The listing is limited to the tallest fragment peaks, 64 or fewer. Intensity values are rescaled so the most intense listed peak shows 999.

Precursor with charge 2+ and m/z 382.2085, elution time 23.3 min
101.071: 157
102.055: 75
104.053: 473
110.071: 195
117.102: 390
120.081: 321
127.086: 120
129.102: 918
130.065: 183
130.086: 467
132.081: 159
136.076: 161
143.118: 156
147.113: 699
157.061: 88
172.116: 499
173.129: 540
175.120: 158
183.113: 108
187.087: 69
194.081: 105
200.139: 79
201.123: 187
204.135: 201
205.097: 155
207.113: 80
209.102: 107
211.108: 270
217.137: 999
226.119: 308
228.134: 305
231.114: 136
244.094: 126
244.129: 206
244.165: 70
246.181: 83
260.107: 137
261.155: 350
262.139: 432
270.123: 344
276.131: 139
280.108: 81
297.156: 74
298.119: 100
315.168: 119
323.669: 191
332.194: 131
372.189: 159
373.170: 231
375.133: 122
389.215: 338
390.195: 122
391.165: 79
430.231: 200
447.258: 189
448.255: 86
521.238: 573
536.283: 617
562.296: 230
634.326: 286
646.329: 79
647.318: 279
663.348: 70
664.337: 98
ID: VQFGANK (0.99)
PTMs: none
Theoretical neutral mass: 762.4024 Da
Precursor mass error: +0.0 ppm
Observed mass: 762.402 Da
Stretches of unproven order: none
Fragment ions:
- 101.071: immonium Q
- 120.081: immonium F
- 129.102: y1-H2O
- 130.086: y1-NH3
- 147.113: y1
- 200.139: a2
- 211.108: b2-NH3
- 228.134: b2
- 244.129: y2-NH3
- 261.155: y2
- 315.168: y3-NH3
- 332.194: y3
- 372.189: y4-NH3
- 389.215: y4
- 536.283: y5
- 647.318: y6-NH3
- 664.337: y6

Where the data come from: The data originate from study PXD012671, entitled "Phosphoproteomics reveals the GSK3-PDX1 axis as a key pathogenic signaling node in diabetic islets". Organisms in this study: Homo sapiens and Mus musculus. Conditions of this sample: material: pancreatic islets. Digestion protease: trypsin. The measurements used Q Exactive as the mass spectrometer and HCD for fragmentation.